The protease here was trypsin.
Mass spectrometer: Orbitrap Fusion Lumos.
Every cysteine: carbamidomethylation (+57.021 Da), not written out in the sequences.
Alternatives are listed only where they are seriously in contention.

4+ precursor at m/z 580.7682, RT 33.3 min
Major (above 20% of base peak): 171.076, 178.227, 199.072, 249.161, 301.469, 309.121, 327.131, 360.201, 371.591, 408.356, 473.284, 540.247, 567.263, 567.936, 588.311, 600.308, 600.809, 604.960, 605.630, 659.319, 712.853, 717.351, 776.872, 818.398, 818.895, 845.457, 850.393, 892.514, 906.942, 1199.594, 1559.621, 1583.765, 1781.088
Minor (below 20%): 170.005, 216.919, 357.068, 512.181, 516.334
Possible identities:
1) ESQYLM(+15.99)ESHPEQKEDIGQR (99%)
Precursor error: -0.0 ppm
Bonds covered: 10 of 18
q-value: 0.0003
Neutral mass: 2319.044 Da
Residues the ladder does not order: E1-Q3, E7-H9, P10-Q12, G17-R19
Annotation:
b2-18 199.072
b3-18 327.131
y3 360.201
y4 473.284
y14^3 567.263
y5 588.311
y10^2 600.308
y10^2 M+1 600.809
y15^3 604.960
y16^3 659.319
y6 717.351
y13^2 776.872
y14-64^2 818.398
y14-64^2 M+1 818.895
y7 845.457
y14^2 850.393
y15^2 906.942
y10 1199.594